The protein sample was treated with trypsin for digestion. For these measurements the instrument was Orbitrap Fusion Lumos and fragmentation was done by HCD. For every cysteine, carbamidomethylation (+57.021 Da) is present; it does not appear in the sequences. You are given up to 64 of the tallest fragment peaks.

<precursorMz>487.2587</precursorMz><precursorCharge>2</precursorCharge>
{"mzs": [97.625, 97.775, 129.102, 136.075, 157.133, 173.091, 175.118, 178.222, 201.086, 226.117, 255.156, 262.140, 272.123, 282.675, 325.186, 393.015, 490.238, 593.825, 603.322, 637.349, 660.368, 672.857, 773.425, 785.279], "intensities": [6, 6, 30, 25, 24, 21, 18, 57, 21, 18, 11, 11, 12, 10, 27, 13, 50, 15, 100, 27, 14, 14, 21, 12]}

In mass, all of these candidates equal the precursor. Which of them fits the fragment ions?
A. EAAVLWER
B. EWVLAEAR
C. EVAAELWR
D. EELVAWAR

Chosen: A (EAAVLWER).

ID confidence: 0.98
Peak labels: a2 = 173.091, y1 = 175.118, b2 = 201.086, b3 = 272.123, y3 = 490.238, y4 = 603.322, y6 = 773.425